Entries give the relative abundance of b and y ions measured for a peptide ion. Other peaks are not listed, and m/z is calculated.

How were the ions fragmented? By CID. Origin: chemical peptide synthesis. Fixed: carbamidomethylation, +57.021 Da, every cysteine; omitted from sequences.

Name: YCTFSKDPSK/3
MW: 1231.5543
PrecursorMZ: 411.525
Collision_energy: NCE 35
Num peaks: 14
147.113 6 y1
234.145 4 y2
324.101 19 b2
331.198 100 y3
394.176 4 b6²⁺
404.714 4 y7²⁺
425.149 2 b3
446.225 9 y4
451.689 72 b7²⁺
455.237 29 y8²⁺
535.253 56 y9²⁺
543.732 5 b9²⁺
574.320 2 y5
661.352 4 y6

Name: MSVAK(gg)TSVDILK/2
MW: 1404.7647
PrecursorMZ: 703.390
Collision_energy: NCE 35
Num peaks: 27
219.080 1 b2
260.197 9 y2
318.148 7 b3
373.281 13 y3
389.185 10 b4
488.308 26 y4
509.301 17 y8²⁺
517.253 3 b9²⁺
544.819 39 y9²⁺
573.795 3 b10²⁺
587.376 11 y5
594.353 59 y10²⁺
630.337 4 b11²⁺
631.323 51 b5
637.869 24 y11²⁺
674.408 46 y6
732.371 14 b6
775.456 100 y7
819.403 5 b7
918.471 13 b8
1017.594 41 y8
1033.498 11 b9
1088.631 38 y9
1146.582 15 b10
1187.699 5 y10
1259.666 18 b11
1274.731 3 y11

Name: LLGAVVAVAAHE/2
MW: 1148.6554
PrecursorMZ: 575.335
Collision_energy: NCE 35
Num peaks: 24
227.175 19 b2
284.197 9 b3
285.119 11 y2
299.153 1 y6²⁺
355.234 16 b4
356.156 24 y3
398.222 1 y8²⁺
427.194 48 y4
454.302 63 b5
462.251 16 y10²⁺
501.808 63 b11²⁺
518.793 14 y11²⁺
526.262 57 y5
553.371 67 b6
597.299 52 y6
624.408 41 b7
696.367 100 y7
723.476 42 b8
794.513 25 b9
795.436 54 y8
865.551 14 b10
866.473 7 y9
923.495 86 y10
1002.609 13 b11

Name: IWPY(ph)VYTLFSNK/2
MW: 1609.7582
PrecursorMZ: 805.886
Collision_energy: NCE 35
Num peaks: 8
300.171 3 b2
495.256 1 y4
656.305 100 y10²⁺
709.388 1 y6
749.344 3 y11²⁺
872.451 1 y7
1263.585 1 b9
1311.602 17 y10

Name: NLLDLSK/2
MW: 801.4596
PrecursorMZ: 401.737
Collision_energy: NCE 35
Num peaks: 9
228.134 29 b2
234.145 2 y2
341.218 7 b3
344.716 3 y6²⁺
347.229 5 y3
456.245 3 b4
462.256 15 y4
575.340 100 y5
688.424 1 y6

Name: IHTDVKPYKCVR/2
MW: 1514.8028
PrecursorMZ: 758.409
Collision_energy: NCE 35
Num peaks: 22
251.150 19 b2
352.198 6 b3
411.718 2 y6²⁺
434.218 5 y3
467.225 16 b4
475.766 2 y7²⁺
525.300 10 y8²⁺
562.313 3 y4
566.293 31 b5
582.813 2 y9²⁺
633.337 51 y10²⁺
694.388 15 b6
701.867 32 y11²⁺
725.376 7 y5
822.429 100 y6
950.524 46 y7
954.504 2 b8
1049.592 37 y8
1082.599 3 b9
1164.619 22 y9
1265.667 30 y10
1341.698 3 b11

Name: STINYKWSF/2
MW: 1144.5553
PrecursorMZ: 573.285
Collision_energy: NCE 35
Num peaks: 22
166.086 14 y1
189.087 14 b2
253.118 37 y2
284.150 42 y4²⁺
302.171 5 b3
354.190 4 b6²⁺
365.682 2 y5²⁺
416.214 21 b4
422.703 3 y6²⁺
439.198 19 y3
447.229 1 b7²⁺
479.245 95 y7²⁺
490.745 36 b8²⁺
529.769 8 y8²⁺
567.293 30 y4
579.277 11 b5
707.372 14 b6
730.356 51 y5
844.399 100 y6
893.452 52 b7
957.483 54 y7
980.484 70 b8

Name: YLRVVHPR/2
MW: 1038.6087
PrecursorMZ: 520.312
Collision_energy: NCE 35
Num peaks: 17
175.119 18 y1
254.653 6 y4²⁺
272.172 43 y2
277.155 9 b2
304.187 2 y5²⁺
382.238 11 y6²⁺
384.729 7 b6²⁺
409.231 24 y3
433.256 28 b3
438.780 8 y7²⁺
508.299 39 y4
532.324 4 b4
607.367 52 y5
631.393 17 b5
763.469 2 y6
768.452 100 b6
865.504 14 b7

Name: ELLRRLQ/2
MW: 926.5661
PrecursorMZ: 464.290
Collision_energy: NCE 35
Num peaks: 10
147.076 3 y1
243.134 3 b2
260.160 3 y2
334.714 23 b5²⁺
343.227 2 y5²⁺
391.256 36 b6²⁺
399.769 100 y6²⁺
416.262 8 y3
512.319 2 b4
668.420 14 b5